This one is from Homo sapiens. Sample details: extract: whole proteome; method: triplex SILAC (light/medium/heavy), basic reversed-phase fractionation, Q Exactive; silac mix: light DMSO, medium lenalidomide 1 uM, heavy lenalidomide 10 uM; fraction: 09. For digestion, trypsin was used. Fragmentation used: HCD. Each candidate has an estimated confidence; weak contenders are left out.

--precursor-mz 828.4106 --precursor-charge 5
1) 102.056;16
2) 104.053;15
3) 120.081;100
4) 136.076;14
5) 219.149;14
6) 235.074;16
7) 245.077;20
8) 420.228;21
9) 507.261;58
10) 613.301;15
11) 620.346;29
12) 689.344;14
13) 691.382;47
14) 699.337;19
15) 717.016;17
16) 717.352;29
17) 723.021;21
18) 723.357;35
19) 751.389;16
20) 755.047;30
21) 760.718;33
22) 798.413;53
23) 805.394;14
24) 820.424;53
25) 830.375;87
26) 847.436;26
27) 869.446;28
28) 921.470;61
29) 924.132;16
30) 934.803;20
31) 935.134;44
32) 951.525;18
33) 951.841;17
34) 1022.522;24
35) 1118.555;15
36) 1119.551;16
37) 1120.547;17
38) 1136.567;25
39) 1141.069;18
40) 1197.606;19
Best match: VREAENVAFANKDQHQLDTILFFDEANTTEAISC[Carbamidomethyl]IK
Match probability: 0.90
Elemental formula: C180H281N49O61S
Theoretical neutral mass: 4137.0113 Da
Bonds covered: 17 of 35
Protein: E3 ubiquitin-protein ligase RNF213 (RNF213, Q63HN8)
Peak labels:
* 102.056 = imm E
* 120.081 = b2-17^2
* 245.077 = int DE
* 420.228 = y3
* 507.261 = y4
* 613.301 = b16^3
* 620.346 = y5
* 689.344 = b18^3
* 691.382 = y6
* 699.337 = b6
* 723.021 = b19^3
* 723.357 = b19^3 13C
* 760.718 = b20^3
* 798.413 = b7
* 820.424 = y7
* 847.436 = b22^3
* 869.446 = b8
* 921.470 = y8
* 934.803 = b24^3
* 935.134 = b24^3 13C
* 1022.522 = y9
* 1118.555 = y10-18
* 1119.551 = y10-17
* 1120.547 = y10-17 13C
* 1136.567 = y10